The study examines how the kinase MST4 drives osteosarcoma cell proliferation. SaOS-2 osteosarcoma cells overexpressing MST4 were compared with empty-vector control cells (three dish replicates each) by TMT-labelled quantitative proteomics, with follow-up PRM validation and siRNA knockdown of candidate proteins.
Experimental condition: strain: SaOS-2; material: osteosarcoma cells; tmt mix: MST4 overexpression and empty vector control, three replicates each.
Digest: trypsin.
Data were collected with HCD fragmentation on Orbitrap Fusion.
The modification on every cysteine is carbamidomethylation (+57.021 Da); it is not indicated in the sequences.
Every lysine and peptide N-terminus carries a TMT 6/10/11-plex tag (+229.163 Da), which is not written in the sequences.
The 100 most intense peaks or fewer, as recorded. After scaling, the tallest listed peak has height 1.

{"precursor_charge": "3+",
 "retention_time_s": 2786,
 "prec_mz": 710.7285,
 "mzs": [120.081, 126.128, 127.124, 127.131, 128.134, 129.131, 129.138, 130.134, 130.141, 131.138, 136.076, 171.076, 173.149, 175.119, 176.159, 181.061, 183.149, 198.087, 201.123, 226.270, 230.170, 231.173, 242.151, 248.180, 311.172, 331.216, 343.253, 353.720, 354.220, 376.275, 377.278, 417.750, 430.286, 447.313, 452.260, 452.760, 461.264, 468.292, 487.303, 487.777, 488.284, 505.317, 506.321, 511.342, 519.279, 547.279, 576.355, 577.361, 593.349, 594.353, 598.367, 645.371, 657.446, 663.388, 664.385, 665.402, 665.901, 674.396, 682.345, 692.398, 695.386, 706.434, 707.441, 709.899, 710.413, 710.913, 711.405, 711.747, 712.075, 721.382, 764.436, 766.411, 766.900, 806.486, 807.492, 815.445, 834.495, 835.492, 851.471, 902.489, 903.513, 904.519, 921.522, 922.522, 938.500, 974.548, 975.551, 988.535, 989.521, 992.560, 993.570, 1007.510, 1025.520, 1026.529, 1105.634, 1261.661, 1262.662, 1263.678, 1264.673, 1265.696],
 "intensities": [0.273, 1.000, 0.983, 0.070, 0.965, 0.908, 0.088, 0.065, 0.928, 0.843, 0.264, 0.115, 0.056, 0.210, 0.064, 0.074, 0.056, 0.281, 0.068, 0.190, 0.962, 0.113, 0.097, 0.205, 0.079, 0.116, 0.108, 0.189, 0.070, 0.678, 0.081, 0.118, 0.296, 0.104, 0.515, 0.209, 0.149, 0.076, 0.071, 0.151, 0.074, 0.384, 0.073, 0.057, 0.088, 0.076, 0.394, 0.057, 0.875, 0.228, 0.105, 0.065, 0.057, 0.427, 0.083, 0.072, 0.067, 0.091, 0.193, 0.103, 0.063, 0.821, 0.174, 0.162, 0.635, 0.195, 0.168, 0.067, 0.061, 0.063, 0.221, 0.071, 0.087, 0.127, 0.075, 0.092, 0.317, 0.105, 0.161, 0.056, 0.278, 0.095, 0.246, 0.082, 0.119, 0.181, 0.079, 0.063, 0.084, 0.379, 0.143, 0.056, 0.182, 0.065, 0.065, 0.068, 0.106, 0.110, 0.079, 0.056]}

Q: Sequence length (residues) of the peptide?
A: 16 residues long.

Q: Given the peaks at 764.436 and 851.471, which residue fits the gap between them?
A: Delta = 87.035; match: serine (S) (residue mass 87.032).

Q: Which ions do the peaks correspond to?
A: 376.275: y1+; 505.317: y2+; 576.355: y3+; 663.388: y4+; 764.436: y5+; 851.471: y6+; 938.500: y7+; 1025.520: y8+; 331.216: b1+; 430.286: b2+; 593.349: b3+; 706.434: b4+; 834.495: b5+; 921.522: b6+; 992.560: b7+; 1105.634: b8+; 487.303: y2-H2O+; 645.371: y4-H2O+; 1007.510: y8-H2O+; 903.513: b6-H2O+; 974.548: b7-H2O+; 201.123: internal-LS; 242.151: internal-LQ; 136.076: imm(Y); 230.170: cleaved tag; 126.128: reporter; 127.124: reporter; 127.131: reporter; 128.134: reporter; 129.131: reporter; 129.138: reporter; 130.134: reporter; 130.141: reporter; 131.138: reporter; 231.173: cleaved tag isotope; 377.278: y1+ isotope; 506.321: y2+ isotope; 577.361: y3+ isotope; 594.353: b3+ isotope; 664.385: y4+ isotope; 707.441: b4+ isotope; 835.492: b5+ isotope; 904.519: b6-H2O+ isotope; 922.522: b6+ isotope; 975.551: b7-H2O+ isotope; 993.570: b7+ isotope; 1026.529: y8+ isotope

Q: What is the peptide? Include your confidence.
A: TVYLQSALSSSTSAEK
How sure: 0.99

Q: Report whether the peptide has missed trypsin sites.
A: No missed sites.

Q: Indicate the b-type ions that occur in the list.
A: b1, b2, b3, b4, b5, b6, b7 and b8.

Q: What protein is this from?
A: Etoposide-induced protein 2.4 homolog (EI24, O14681), residues 308 to 323.